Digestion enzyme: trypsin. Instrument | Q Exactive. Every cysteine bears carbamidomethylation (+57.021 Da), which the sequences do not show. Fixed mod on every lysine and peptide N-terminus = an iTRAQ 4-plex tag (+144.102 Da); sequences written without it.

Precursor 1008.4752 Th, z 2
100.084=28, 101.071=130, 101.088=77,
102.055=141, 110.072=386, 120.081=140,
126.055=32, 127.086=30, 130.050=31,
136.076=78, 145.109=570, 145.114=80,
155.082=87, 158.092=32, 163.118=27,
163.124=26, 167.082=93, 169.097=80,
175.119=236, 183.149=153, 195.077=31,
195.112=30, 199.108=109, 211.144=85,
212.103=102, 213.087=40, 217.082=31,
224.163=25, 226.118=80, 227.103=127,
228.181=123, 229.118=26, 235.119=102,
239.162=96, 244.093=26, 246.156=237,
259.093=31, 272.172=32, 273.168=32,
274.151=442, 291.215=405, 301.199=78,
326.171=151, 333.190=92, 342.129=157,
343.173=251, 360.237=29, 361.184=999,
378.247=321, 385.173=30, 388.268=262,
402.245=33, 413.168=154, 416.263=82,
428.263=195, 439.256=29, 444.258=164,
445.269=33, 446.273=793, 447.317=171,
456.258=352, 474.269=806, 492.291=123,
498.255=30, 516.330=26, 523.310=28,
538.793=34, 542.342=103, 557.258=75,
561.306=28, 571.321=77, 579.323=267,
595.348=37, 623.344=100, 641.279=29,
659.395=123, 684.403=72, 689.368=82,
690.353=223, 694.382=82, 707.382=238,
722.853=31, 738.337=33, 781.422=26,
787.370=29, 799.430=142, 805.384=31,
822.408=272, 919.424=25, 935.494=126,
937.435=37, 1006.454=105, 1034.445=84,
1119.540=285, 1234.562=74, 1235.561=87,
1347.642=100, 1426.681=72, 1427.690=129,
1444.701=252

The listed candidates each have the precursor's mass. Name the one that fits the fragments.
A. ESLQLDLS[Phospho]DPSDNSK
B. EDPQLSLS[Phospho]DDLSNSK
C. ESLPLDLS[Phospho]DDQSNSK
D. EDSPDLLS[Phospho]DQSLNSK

Select C (ESLPLDLS[Phospho]DDQSNSK).

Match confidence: 99%
Fragment ions:
mz,ion
101.071,imm. Q
102.055,imm. E
145.109,intact tag
183.149,LP-CO internal
211.144,LP internal
229.118,LD internal
244.093,DQ internal
246.156,a_1+
274.151,b_1+
291.215,y_1+
326.171,PLD internal
333.190,a_2+
343.173,b_2-H2O+
360.237,y_2-H2O+
361.184,b_2+
378.247,y_2+
439.256,LPLD internal
446.273,a_3+
456.258,b_3-H2O+
474.269,b_3+
492.291,y_3+
561.306,y_4-H2O+
571.321,b_4+
579.323,y_4+
684.403,b_5+
689.368,y_5-H2O+
690.353,y_5-NH3+
707.382,y_5+
722.853,y_12-H3PO4++
781.422,b_6-H2O+
799.430,b_6+
805.384,y_6-NH3+
822.408,y_6+
919.424,y_7-H2O+
937.435,y_7+
1006.454,y_8-H3PO4+
1119.540,y_9-H3PO4+
1234.562,y_10-H3PO4+
1235.561,y_10-H3PO4+ M+1
1347.642,y_11-H3PO4+
1426.681,b_12-H3PO4+
1444.701,y_12-H3PO4+